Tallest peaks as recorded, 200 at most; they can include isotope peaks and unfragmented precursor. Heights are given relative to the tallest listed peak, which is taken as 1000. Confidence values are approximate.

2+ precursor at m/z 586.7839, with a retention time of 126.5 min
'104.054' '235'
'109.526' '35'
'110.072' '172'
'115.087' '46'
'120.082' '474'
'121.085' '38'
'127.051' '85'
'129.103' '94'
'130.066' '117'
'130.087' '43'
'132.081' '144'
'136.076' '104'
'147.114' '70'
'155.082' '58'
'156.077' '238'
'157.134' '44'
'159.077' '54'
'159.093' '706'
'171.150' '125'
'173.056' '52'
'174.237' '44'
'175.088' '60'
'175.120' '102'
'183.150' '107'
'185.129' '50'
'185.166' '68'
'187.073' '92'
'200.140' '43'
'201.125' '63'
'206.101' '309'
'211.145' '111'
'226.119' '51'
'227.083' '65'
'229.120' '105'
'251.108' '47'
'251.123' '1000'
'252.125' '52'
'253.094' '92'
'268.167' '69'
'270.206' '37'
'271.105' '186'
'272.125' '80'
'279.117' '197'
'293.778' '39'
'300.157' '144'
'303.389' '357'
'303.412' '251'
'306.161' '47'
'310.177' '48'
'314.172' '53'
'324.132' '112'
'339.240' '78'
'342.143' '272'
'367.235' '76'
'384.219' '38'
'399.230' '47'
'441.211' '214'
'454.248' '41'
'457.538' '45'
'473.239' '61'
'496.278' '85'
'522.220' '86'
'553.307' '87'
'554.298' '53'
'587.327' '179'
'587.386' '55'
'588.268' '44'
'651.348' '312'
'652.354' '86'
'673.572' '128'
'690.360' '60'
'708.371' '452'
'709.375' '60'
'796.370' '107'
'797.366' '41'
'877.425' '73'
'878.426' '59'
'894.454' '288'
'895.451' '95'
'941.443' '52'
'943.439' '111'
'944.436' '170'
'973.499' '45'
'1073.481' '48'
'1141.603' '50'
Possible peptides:
1) MFWGPLVADH (confidence 0.99)
Error: +4.1 ppm
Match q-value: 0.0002
Species: Drosophila melanogaster
Neutral mass: 1171.553 Da
Order taken from the database: M1-F2
Peak identities: imm M 104.05, imm H 110.07, imm F 120.08, imm F iso1 121.09, int(GP) 155.08, y1 156.08, int(AD-CO) 159.08, imm W 159.09, int(PL-CO) 183.15, int(AD) 187.07, int(PL) 211.15, a2 251.12, a2 iso1 252.13, y2-H2O 253.09, int(GPL) 268.17, y2 271.11, b2 279.12, y3-H2O 324.13, y3 342.14, int(GPLV) 367.24, y4 441.21, int(WGPL) 454.25, int(PLVAD) 496.28, b4 522.22, y5 554.30, y6 651.35, y6 iso1 652.35, y7-H2O 690.36, y7 708.37, y7 iso1 709.38, y8 894.45, y8 iso1 895.45
Probably mixed in: GDVIDALEFAHDYYK/3 at m/z 585.95, with y1 147.11, b2 173.06, b3 272.13, y2 310.18, y3 473.24, y4 588.27, y6 796.37, y7 943.44

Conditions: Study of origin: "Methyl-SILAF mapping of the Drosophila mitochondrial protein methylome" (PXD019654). The origin of the sample is Drosophila melanogaster. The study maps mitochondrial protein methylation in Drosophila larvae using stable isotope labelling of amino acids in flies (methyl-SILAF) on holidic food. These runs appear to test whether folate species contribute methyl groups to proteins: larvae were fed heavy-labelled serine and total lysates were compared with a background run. Protease used: trypsin. Ions fragmented via HCD.